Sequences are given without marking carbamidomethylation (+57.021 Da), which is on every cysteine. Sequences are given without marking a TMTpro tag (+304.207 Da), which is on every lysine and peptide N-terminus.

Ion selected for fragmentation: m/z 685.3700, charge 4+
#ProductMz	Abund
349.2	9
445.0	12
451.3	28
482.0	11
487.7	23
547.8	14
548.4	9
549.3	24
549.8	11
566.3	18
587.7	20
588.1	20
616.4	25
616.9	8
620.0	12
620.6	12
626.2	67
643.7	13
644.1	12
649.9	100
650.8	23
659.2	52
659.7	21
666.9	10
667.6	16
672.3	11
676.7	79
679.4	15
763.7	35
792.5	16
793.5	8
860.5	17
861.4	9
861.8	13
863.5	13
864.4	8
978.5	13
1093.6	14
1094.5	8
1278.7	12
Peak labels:
m/z 649.9: b12 3+
m/z 626.2: b11 3+
m/z 763.7: b15 3+
m/z 451.3: y3
m/z 616.4: b5 2+
m/z 549.3: y4-NH3 or y14 3+
m/z 587.7: y15 3+ or b10 3+
m/z 566.3: y4
m/z 792.5: y6
m/z 679.4: y5
m/z 1093.6: y9
m/z 863.5: y7
m/z 978.5: y8
m/z 1278.7: y11
m/z 666.9: b6 2+
m/z 793.5: y6 M+1
m/z 1094.5: y9 M+1
m/z 864.4: y7 M+1
Candidate peptides: {"LEKDHTQGQDDALLDIYR": "99%"}
Elemental formula: C107[13C]14H194N28[15N]4O39
Theoretical neutral mass: 2737.4532 Da
Precursor mass error: -0.8 ppm
Bond coverage: 10 of 17
Protein match: DNA-directed RNA polymerase subunit beta (rpoB, A0A291QE99)
Position in protein: 250-267
Peptide ends: one end was not made by the enzyme
Stretches of unproven order: L1-H5, G8-Q9, I16-R18

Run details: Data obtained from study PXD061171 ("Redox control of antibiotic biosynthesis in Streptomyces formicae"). This sample is of Streptomyces formicae origin. Sample details: material: whole-cell biomass; medium: SFM agar; time: 5 days growth. Protease used: trypsin. Fragmentation: CID; instrument: Orbitrap Eclipse. Fragments were measured at unit resolution, so match them within 0.5 m/z.